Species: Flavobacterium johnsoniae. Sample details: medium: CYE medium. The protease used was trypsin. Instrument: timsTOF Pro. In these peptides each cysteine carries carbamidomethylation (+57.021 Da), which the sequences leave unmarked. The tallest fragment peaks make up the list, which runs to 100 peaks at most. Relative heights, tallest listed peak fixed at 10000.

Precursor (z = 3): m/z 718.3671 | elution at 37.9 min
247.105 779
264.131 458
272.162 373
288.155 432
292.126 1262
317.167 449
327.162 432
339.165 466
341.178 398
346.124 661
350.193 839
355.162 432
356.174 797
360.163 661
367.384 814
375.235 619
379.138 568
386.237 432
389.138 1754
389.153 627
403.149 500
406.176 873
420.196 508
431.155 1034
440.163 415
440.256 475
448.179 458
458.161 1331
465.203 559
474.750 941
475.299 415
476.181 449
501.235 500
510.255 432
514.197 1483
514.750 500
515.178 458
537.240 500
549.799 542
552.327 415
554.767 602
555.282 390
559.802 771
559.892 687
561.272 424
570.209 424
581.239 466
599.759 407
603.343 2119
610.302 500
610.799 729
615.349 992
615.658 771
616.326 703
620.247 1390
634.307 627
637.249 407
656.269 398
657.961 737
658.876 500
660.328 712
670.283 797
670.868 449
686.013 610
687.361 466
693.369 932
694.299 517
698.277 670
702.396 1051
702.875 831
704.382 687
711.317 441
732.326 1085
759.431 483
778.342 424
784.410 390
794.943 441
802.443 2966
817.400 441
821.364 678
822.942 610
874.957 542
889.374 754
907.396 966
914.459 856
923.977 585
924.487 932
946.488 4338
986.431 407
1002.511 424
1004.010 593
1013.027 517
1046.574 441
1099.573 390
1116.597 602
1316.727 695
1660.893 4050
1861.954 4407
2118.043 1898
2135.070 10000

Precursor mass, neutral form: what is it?
Evaluating 3 × (m/z − 1.00728) gives 2152.079 Da.

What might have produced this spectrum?
QYNSGSISSLAVNQTEAQKK, 99%

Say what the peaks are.
mz,ion
264.131,a2
272.162,internal SLA
288.155,internal SIS
292.126,b2
386.237,y3-NH3
389.153,b3-NH3
406.176,b3
476.181,b4-NH3
549.799,y10-H2O^2+
603.343,y5
615.349,y11^2+
637.249,b6
687.361,y6-NH3
693.369,y13-H2O^2+
704.382,y6
732.326,b7-H2O
802.443,y15^2+
907.396,b9-NH3
946.488,y8
1004.010,b19^2+
1013.027,y19^2+
1099.573,y10-NH3
1116.597,y10
1316.727,y12
1660.893,y16
1861.954,y18

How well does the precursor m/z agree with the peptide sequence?
The expected m/z is 718.3660, making the error +1.6 ppm.